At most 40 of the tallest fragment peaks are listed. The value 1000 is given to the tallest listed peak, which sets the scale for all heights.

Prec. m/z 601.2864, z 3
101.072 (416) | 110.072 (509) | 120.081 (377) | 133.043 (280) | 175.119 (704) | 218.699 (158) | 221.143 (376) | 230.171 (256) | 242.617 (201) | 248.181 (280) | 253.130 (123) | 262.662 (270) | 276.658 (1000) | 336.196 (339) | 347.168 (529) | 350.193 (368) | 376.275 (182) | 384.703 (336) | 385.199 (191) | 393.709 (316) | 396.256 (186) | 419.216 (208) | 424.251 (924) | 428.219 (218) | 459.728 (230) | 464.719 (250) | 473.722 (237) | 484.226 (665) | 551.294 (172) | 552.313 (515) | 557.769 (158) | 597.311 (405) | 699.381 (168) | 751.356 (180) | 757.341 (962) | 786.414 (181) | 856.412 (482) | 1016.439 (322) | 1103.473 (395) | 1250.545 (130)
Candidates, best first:
1. (+229.16)-GHQFSC(+57.02)VC(+57.02)LHGDR, high, 99%
Chemical formula: C72[13C]4H117N24[15N]O22S2
Theoretical neutral mass: 1800.8351 Da
Precursor error: +1.3 ppm
Matched intensity: 80%
Bonds covered: 10 of 12
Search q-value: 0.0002
Neutral mass: 1800.837 Da
Order not shown by the fragments: G1-H2, G11-D12
Peak assignments:
276.658	b3++
757.341	y6
424.251	b2
175.119	y1
484.226	y4
347.168	y3
552.313	b3
110.072	immonium H
856.412	y7
101.072	immonium Q
597.311	y5
1103.473	y9
120.081	immonium F
350.193	b4++
384.703	b5-H2O++
1016.439	y8
393.709	b5++
133.043	immonium C(cam)
230.171	tag ion
464.719	b6-H2O++
473.722	b6++
242.617	y4++
385.199	b5-NH3++
396.256	a2
786.414	b5
699.381	b4
1250.545	y10

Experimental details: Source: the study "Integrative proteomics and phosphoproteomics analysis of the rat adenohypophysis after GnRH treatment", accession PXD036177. Source organism: Rattus norvegicus. The study asks how gonadotropin-releasing hormone (GnRH) stimulation changes protein abundance and protein phosphorylation in the rat adenohypophysis, in relation to FSH synthesis and secretion. Male rats received a GnRH analog (gonadorelin) or served as negative controls, three pooled replicates per group. Samples were TMT-labelled, combined, fractionated by high-pH HPLC and analysed for the proteome and an IMAC-enriched phosphoproteome. Conditions of this sample: material: adenohypophysis; multiplexed conditions: negative control and GnRH (gonadorelin) treated. Digestion protease: trypsin. The spectra come from Q Exactive HF, and fragmentation was by HCD.